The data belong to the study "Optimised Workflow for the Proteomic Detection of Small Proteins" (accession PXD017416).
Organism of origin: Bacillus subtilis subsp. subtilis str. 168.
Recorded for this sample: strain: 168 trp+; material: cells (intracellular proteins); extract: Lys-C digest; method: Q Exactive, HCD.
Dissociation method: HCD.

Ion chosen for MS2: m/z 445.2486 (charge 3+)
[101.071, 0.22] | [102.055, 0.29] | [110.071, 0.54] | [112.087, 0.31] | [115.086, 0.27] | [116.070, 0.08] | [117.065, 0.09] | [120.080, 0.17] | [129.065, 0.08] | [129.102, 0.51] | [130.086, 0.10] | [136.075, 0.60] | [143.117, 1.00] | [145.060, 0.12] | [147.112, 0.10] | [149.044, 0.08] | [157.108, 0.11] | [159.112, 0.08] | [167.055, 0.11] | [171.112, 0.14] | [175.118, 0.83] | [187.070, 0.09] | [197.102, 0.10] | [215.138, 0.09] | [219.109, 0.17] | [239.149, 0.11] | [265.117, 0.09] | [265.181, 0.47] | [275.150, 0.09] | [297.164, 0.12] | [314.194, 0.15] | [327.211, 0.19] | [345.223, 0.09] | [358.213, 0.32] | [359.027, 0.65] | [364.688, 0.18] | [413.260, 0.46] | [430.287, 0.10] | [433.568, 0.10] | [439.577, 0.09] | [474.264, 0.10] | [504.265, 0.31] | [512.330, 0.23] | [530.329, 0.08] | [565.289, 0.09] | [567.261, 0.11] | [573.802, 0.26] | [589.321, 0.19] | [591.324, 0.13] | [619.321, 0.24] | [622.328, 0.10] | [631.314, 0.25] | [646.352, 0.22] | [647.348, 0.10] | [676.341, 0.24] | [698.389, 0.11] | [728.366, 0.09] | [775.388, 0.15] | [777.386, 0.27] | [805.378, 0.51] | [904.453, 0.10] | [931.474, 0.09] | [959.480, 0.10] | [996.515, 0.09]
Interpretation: GIRYEGEVVRR, probability 0.99
PTMs: none; Share of listed intensity explained: 55%; Bond coverage: 7 of 10; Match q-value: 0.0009; From protein: Large ribosomal subunit protein uL6 (rplF, P46898); Organism: Bacillus subtilis; Order not fixed by the main ion series: G1-I2, Y4-E5, V9-R10
Identified fragments:
[101.071, 0.22] [unassigned] | [102.055, 0.29] [imm. E] | [110.071, 0.54] [unassigned] | [112.087, 0.31] [imm. R-NH3] | [115.086, 0.27] [unassigned] | [116.070, 0.08] [unassigned] | [117.065, 0.09] [unassigned] | [120.080, 0.17] [unassigned] | [129.065, 0.08] [unassigned] | [129.102, 0.51] [unassigned] | [130.086, 0.10] [unassigned] | [136.075, 0.60] [imm. Y] | [143.117, 1.00] [a2] | [145.060, 0.12] [unassigned] | [147.112, 0.10] [unassigned] | [149.044, 0.08] [unassigned] | [157.108, 0.11] [y1-H2O] | [159.112, 0.08] [unassigned] | [167.055, 0.11] [unassigned] | [171.112, 0.14] [b2] | [175.118, 0.83] [y1] | [187.070, 0.09] [int. EG] | [197.102, 0.10] [unassigned] | [215.138, 0.09] [unassigned] | [219.109, 0.17] [unassigned] | [239.149, 0.11] [unassigned] | [265.117, 0.09] [unassigned] | [265.181, 0.47] [y4++] | [275.150, 0.09] [unassigned] | [297.164, 0.12] [unassigned] | [314.194, 0.15] [y2-NH3] | [327.211, 0.19] [b3] | [345.223, 0.09] [unassigned] | [358.213, 0.32] [y6++] | [359.027, 0.65] [unassigned] | [364.688, 0.18] [unassigned] | [413.260, 0.46] [y3-NH3] | [430.287, 0.10] [y3] | [433.568, 0.10] [unassigned] | [439.577, 0.09] [p-NH3+++] | [474.264, 0.10] [unassigned] | [504.265, 0.31] [y8++] | [512.330, 0.23] [y4-NH3] | [530.329, 0.08] [unassigned] | [565.289, 0.09] [unassigned] | [567.261, 0.11] [unassigned] | [573.802, 0.26] [y9-NH3++] | [589.321, 0.19] [unassigned] | [591.324, 0.13] [a5] | [619.321, 0.24] [b5] | [622.328, 0.10] [unassigned] | [631.314, 0.25] [unassigned] | [646.352, 0.22] [unassigned] | [647.348, 0.10] [unassigned] | [676.341, 0.24] [b6] | [698.389, 0.11] [y6-NH3] | [728.366, 0.09] [unassigned] | [775.388, 0.15] [unassigned] | [777.386, 0.27] [a7] | [805.378, 0.51] [b7] | [904.453, 0.10] [b8] | [931.474, 0.09] [unassigned] | [959.480, 0.10] [unassigned] | [996.515, 0.09] [unassigned]